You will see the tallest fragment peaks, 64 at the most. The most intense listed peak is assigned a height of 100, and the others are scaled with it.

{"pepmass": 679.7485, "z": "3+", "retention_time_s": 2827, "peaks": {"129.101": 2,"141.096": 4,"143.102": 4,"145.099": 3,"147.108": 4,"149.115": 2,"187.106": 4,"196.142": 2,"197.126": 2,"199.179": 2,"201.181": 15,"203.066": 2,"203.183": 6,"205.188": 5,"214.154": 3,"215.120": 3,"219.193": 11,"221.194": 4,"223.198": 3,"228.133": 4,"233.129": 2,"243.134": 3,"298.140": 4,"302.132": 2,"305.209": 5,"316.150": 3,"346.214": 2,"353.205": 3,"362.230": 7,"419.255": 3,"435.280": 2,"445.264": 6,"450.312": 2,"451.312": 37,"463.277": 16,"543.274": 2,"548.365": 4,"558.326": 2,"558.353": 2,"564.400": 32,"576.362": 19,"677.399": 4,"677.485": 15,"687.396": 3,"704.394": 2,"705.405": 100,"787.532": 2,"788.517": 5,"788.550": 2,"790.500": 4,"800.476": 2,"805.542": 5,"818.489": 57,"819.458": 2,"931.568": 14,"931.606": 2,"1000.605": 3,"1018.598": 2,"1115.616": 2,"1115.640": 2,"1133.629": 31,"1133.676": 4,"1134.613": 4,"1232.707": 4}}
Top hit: [+304.2054]-GTIEILSDVQLIK[+304.2054]
P(correct): 99%
Bonds covered: 12 of 12
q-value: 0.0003
Source protein: Large ribosomal subunit protein uL10 (Rplp0, P14869)
Order taken from the database: none
Annotation:
int SD	203.066
int VQ	228.133
int IE	243.134
int LSD-H2O	298.140
int SDV	302.132
whole tag	305.209
int LSD	316.150
b1	362.230
a2	435.280
b2-H2O	445.264
y1	451.312
b2	463.277
a3	548.365
b3-H2O	558.353
y2	564.400
b3	576.362
y3	677.485
b4-H2O	687.396
b4	705.405
y4-H2O	787.532
y4-NH3	788.517
b5-H2O	800.476
y4	805.542
b5	818.489
b6	931.568
b7-H2O	1000.605
b7	1018.598
b8-H2O	1115.616
b8	1133.629
b9	1232.707

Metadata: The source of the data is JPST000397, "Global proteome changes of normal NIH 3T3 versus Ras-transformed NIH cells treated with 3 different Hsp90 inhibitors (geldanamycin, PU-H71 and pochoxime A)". Taxonomy: Mus musculus. The sample: material: cultured fibroblast cells; time: 24 h treatment; medium: DMEM with 10% fetal bovine serum; mixed in run: normal NIH-3T3 and Ras-transformed NIH-3T3 cells treated with vehicle (DMSO), geldanamycin, PU-H71 or pochoxime A. The peptides result from digestion with trypsin. Data were collected on TripleTOF 5600.